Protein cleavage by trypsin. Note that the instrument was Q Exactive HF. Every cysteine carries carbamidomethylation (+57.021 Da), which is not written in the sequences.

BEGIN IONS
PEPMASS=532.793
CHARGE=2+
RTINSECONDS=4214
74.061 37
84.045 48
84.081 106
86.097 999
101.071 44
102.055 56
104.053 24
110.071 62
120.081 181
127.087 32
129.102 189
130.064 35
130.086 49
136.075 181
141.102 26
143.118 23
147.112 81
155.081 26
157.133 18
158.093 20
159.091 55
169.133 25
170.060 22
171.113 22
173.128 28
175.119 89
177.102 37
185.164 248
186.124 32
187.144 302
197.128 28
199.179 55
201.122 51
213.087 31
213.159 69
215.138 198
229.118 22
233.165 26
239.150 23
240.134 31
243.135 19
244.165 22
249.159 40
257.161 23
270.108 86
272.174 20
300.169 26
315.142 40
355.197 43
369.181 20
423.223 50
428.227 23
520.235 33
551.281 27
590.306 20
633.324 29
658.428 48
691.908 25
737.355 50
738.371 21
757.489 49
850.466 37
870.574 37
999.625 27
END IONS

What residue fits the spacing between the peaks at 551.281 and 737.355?
Peak-to-peak difference 186.074; matches tryptophan (W), residue mass 186.079.

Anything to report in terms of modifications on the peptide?
No, none to report.

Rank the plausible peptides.
TLIWQKFE (very high)

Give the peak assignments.
74.061 -> a1; 84.045 -> immonium E-H2O; 84.081 -> immonium K-NH3; 86.097 -> immonium L/I; 101.071 -> immonium Q; 102.055 -> immonium E; 120.081 -> immonium F; 159.091 -> immonium W; 187.144 -> a2; 197.128 -> b2-H2O; 215.138 -> b2; 257.161 -> int(QK); 272.174 -> int(IW-CO); 300.169 -> int(IW); 315.142 -> int(WQ); 369.181 -> y5^2+; 423.223 -> y3; 428.227 -> int(IWQ); 551.281 -> y4; 590.306 -> int(WQKF); 737.355 -> y5

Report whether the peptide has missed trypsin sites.
missed=1; after K6.

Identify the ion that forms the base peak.
The peak at m/z 86.097 is the ion immonium L/I, which here means the immonium ion of leucine or isoleucine.

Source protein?
Methyltransferase-like 26 (103315390, A0A7M7H1V5), residues 215 to 222.

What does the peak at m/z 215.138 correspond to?
The ion observed at m/z 215.138 is b2. It represents the first 2 residues (TL), charge 1+.